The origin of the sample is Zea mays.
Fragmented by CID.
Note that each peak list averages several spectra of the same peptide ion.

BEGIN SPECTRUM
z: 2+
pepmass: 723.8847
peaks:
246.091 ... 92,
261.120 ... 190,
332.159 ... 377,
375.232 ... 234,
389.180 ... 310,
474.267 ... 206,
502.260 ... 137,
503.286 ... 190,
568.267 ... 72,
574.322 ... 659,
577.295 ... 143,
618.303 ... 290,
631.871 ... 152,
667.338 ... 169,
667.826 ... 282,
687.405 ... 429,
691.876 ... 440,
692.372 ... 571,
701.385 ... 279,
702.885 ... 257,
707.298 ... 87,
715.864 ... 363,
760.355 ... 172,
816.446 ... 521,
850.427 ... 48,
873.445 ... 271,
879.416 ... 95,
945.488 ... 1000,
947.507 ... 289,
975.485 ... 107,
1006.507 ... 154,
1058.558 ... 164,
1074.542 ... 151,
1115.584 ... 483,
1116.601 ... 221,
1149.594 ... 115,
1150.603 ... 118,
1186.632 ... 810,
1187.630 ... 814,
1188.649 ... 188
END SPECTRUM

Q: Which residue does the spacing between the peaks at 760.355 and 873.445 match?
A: With a residue mass of 113.084, leucine or isoleucine (L/I) matches the gap of 113.090.

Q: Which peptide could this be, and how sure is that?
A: LM[Oxidation]AGIEELAQSLR
Reliability: very strong

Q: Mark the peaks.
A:
261.120  b2
332.159  b3
375.232  y3
389.180  b4
474.267  a5
502.260  b5
503.286  y4
574.322  y5
667.338  y12++
687.405  y6
691.876  parent-CH4SO++
692.372  parent-CH4SO++ isotope
760.355  b7
816.446  y7
873.445  b8
945.488  y8
1058.558  y9
1115.584  y10
1116.601  y10 isotope
1186.632  y11
1187.630  y11 isotope
1188.649  y11 2nd isotope

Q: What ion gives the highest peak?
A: At m/z 945.488 the ion is y8, which denotes the last 8 residues (EELAQSLR), charge 1+.

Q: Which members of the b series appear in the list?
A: b2, b3, b4, b5, b7 and b8.

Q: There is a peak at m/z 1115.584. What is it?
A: The ion observed at m/z 1115.584 is y10. It represents the last 10 residues (GIEELAQSLR), charge 1+.

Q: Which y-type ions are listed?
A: y3, y4, y5, y6, y7, y8, y9, y10, y11 and y12.